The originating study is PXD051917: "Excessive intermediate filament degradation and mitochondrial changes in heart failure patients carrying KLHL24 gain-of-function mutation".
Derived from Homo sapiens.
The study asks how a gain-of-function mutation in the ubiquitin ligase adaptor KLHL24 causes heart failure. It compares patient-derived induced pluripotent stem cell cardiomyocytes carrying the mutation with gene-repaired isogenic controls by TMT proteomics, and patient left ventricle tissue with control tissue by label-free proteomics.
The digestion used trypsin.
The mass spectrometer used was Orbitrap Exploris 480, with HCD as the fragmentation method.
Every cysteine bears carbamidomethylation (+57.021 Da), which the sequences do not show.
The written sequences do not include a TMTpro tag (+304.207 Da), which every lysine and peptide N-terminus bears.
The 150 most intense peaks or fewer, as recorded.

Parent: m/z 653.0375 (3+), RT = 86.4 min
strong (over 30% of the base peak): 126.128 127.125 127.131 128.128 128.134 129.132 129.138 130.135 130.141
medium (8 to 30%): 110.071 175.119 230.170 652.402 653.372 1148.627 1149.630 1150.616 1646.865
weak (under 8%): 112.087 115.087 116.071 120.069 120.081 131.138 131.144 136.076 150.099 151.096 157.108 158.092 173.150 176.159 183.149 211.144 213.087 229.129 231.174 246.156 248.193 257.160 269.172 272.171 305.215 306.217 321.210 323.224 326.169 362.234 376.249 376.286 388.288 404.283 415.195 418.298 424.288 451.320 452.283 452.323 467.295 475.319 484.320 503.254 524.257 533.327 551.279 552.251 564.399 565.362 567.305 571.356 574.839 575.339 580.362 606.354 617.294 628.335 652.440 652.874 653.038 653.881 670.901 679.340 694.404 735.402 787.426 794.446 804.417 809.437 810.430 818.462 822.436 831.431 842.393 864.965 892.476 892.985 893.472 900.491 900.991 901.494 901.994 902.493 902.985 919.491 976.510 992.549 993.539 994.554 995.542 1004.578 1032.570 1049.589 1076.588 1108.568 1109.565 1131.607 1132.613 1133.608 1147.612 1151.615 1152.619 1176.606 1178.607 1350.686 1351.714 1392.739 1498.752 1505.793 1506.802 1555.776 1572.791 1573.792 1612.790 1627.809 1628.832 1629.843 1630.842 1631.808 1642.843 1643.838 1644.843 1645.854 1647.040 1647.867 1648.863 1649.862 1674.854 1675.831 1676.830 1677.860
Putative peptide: FIEDVKNQEAR
How sure: confident
Modified residues: only the fixed ones; Molecular formula: C74[13C]14H143N19[15N]4O26; Source protein: Obscurin (OBSCN, Q5VST9); Species: Homo sapiens; Precursor neutral mass: 1956.091 Da
Matched peaks:
m/z 127.125: reporter
m/z 126.128: reporter
m/z 130.141: reporter
m/z 128.128: reporter
m/z 128.134: reporter
m/z 129.138: reporter
m/z 127.131: reporter
m/z 130.135: reporter
m/z 129.132: reporter
m/z 175.119: y1
m/z 305.215: cleaved tag
m/z 246.156: y2
m/z 131.144: reporter
m/z 120.081: F immonium
m/z 809.437: b4
m/z 452.283: b1
m/z 131.138: reporter
m/z 653.038: precursor+++
m/z 574.839: y7++
m/z 158.092: y1-NH3
m/z 1392.739: y9
m/z 565.362: b2
m/z 1032.570: y6-NH3
m/z 424.288: a1
m/z 112.087: R-NH3 immonium
m/z 617.294: y5
m/z 1505.793: y10
m/z 575.339: y7++ M+1
m/z 503.254: y4
m/z 694.404: b3
m/z 229.129: y2-NH3
m/z 670.901: b6++
m/z 157.108: y1-H2O
m/z 1506.802: y10 M+1
m/z 1049.589: y6
m/z 306.217: cleaved tag M+1